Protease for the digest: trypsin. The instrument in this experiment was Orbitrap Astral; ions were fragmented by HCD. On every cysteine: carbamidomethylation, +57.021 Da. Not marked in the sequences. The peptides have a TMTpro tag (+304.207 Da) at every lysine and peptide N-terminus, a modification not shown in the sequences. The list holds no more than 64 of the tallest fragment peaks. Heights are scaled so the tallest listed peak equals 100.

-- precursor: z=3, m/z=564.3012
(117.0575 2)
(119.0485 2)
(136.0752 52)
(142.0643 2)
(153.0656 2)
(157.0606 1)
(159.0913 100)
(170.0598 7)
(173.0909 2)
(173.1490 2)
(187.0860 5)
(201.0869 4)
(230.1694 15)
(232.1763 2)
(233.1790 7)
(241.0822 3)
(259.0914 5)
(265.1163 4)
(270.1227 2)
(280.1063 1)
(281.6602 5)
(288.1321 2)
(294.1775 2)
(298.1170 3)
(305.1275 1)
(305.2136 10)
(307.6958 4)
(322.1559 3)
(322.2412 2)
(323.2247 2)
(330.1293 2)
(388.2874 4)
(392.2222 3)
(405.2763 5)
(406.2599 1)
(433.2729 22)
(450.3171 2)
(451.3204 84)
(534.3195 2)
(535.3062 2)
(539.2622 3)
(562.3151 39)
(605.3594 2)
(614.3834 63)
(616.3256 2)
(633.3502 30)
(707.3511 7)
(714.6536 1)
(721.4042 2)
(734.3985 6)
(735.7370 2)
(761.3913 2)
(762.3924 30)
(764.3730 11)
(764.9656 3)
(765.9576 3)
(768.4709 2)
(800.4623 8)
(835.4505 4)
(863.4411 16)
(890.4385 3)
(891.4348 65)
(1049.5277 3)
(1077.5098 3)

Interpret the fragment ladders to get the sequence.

A neutral mass of 1689.882 Da follows from the precursor at m/z 564.3012 with charge 3+.

y series, C-terminal residue first, counted from water plus a proton (19.018):
y1 451.3204: +432.3026 = K(+304.21)
y2 614.3834: +163.0630 = Y
y3 800.4623: +186.0789 = W
How far from the last y ion to MH+? 890.43 = an unresolved gap

b series, read from the N-terminus, beginning at a proton (1.007):
b1 433.2729: +432.2656 = Q with the terminal +304.21
b2 562.3151: +129.0422 = E
b3 633.3502: +71.0351 = A
b4 762.3924: +129.0422 = E
b5 891.4348: +129.0424 = E
b6 1077.5098: +186.0750 = W
The last b ion falls 595.37 short of MH+ minus water, which corresponds to maybe K(+304.21) + Y; order not shown

Record: peptide QEAEEWYK, matched; mass 1689.886 Da, calculated.

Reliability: 0.99
Ion assignments:
ion	m/z
W immonium	159.0913
y1	451.3204
b5	891.4348
y2	614.3834
Y immonium	136.0752
b2	562.3151
b4	762.3924
b3	633.3502
b1	433.2729
a5	863.4411
tag ion	305.2136
y3	800.4623
a4	734.3985
internal EE	259.0914
a1	405.2763
y2++	307.6958
internal EA	201.0869
y3-NH3++	392.2222
a6	1049.5277
b6	1077.5098
internal EE-H2O	241.0822
a3	605.3594
internal EAE	330.1293
a2	534.3195
internal EA-CO	173.0909
b3-NH3	616.3256